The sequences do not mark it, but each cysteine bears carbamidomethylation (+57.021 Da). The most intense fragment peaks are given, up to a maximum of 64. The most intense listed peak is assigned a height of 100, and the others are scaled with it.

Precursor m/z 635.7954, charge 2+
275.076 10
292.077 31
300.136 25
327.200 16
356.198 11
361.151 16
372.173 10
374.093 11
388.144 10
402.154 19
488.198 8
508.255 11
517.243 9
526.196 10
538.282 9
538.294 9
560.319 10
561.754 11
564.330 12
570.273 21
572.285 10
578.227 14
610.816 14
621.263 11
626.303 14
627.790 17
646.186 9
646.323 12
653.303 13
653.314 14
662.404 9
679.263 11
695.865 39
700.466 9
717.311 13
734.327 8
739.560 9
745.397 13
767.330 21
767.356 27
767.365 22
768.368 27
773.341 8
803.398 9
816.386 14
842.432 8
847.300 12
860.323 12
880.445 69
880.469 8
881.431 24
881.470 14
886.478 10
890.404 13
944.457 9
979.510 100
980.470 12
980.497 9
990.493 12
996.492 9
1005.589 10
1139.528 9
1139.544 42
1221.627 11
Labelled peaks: y8 at 979.51 | y7 at 880.45 | y9 at 1139.54 | b2 at 292.08 | y6 at 767.36 | y9++ at 570.27 | internal VLN at 327.20 | y5 at 653.31 | y9-NH3++ at 561.75 | y4 at 538.28
Possible peptides:
1. MCVLNDEYVK	99%
Modified residues: only the fixed ones | Monoisotopic mass: 1269.5733 Da | From protein: Glutamate--tRNA ligase (NEF87_001985, A0ABY6HQA7) | Location: 120-129 | Taxon: Candidatus Lokiarchaeum

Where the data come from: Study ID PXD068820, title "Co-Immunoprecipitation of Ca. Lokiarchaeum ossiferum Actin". Source organism: Candidatus Lokiarchaeum ossiferum. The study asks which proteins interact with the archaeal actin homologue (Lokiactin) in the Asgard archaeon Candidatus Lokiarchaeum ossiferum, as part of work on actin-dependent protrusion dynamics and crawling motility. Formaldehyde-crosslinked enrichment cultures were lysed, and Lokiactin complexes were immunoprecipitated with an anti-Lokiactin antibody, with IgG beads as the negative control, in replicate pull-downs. Recorded for this sample: material: formaldehyde-crosslinked cell lysate; treatment: anti-Lokiactin antibody pull-down; extract: immunoprecipitation, on-bead digest. Enzymatic digestion was performed using trypsin. The instrument in this experiment was timsTOF HT.